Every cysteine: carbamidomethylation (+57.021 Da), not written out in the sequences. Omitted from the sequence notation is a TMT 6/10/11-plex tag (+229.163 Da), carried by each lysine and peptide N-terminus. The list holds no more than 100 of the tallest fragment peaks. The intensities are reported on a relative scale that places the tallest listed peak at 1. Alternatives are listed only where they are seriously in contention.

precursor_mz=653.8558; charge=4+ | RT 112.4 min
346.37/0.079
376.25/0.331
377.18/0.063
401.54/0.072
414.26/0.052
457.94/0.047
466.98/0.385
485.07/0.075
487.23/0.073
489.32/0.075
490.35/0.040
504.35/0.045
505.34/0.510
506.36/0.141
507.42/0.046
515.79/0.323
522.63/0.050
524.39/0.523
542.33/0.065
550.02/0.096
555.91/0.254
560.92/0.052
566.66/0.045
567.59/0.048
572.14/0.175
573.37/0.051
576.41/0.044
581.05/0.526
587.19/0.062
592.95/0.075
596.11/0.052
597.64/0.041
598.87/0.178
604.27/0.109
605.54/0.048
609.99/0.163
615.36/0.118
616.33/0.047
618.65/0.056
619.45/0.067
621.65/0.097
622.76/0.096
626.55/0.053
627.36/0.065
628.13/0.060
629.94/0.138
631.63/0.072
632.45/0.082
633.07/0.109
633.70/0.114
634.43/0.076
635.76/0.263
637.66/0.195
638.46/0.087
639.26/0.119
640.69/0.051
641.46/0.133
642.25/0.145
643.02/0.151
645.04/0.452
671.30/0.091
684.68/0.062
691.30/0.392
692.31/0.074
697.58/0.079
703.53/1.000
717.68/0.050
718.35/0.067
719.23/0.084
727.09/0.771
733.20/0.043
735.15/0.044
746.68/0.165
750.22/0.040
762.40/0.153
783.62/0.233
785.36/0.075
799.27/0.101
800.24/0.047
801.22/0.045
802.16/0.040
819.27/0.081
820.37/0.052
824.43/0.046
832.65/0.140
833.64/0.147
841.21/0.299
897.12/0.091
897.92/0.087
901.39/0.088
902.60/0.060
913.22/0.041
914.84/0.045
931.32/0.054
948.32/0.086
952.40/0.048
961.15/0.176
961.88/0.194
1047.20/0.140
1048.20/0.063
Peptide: LAQENM[Oxidation]DLFKEQWEK (high, 99%)
Elemental formula: C109[13C]12H189N24[15N]3O34S
Monoisotopic mass: 2611.3925 Da
Bonds covered: 12 of 14
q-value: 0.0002
Source protein: Catenin alpha-1 (CTNNA1, P35221)
Residues: 479-493
Ion assignments: y1 376.25 | y1 13C 377.18 | b2 414.26 | y2 505.34 | y2 13C 506.36 | b7²⁺ 524.39 | b3 542.33 | b8²⁺ 581.05 | b4 671.30 | y3 691.30 | y3 13C 692.31 | y7²⁺ 727.09 | y8²⁺ 783.62 | b5 785.36 | y4 819.27 | y4 13C 820.37 | y9²⁺ 841.21 | y5 948.32 | b12²⁺ 961.88

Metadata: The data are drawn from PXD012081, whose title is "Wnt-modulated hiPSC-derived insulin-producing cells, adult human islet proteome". The material is from Homo sapiens. Protein digestion was performed with trypsin. Spectra were recorded on Orbitrap Fusion using CID fragmentation. Fragment masses are of low resolution, good to about 0.5 m/z.